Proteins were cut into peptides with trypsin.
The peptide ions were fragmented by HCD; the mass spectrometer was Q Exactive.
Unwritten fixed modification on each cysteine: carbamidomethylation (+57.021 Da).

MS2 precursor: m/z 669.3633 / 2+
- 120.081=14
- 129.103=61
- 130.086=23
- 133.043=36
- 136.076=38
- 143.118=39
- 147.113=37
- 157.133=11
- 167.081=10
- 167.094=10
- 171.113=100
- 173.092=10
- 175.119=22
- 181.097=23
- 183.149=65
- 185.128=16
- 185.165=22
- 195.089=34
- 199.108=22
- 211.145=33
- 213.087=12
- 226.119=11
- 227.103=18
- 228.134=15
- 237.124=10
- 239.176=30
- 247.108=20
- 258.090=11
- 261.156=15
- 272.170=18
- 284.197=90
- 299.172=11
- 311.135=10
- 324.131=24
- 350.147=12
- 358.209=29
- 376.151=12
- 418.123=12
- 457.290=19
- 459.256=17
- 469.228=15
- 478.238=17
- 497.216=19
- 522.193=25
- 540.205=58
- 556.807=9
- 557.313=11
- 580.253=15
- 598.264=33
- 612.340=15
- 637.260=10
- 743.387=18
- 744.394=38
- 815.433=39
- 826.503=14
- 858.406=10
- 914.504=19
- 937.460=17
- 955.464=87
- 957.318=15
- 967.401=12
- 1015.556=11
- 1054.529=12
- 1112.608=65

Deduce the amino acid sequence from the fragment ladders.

Precursor m/z = 669.3633, charge = 2+, neutral mass = 1336.712 Da.

The y ladder begins at 19.018 (water plus a proton) and is read from the C-terminus:
y1 147.113: +128.095 = K
y2 261.156: +114.043 = N
y3 358.209: +97.053 = P
y4 459.256: +101.047 = T
y6 743.387: +284.131 = a gap, perhaps F + H
y7 858.406: +115.019 = D
y8 955.464: +97.058 = P
y9 1054.529: +99.065 = V
Taking the last y ion from MH+ leaves 283.19 = a gap, left open

The b ladder begins at 1.007 (a proton) and is read from the N-terminus:
b2 171.113: +170.106 = a gap, perhaps A + V, or G + L/I
b3 284.197: +113.084 = L/I

From these steps alone: [gap 170.106]LVPD[gap 284.131]TPNK. L stands for leucine or isoleucine, which have the same mass.

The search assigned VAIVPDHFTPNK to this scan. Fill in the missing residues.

The gap of 170.106 is VA, calculated 170.106.
The gap of 284.131 is HF, calculated 284.127.
Total: 1336.714 Da calculated, 1336.712 Da from the precursor.

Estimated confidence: firm, 99%
Identified fragments: 120.081: immonium F | 129.103: y1-H2O+ | 130.086: y1-NH3+ | 143.118: a2+ | 147.113: y1+ | 171.113: b2+ | 261.156: y2+ | 284.197: b3+ | 350.147: internal PDH | 358.209: y3+ | 459.256: y4+ | 469.228: y8-H2O++ | 478.238: y8++ | 497.216: internal PDHF | 598.264: internal PDHFT | 743.387: y6+ | 858.406: y7+ | 937.460: y8-H2O+ | 955.464: y8+ | 1054.529: y9+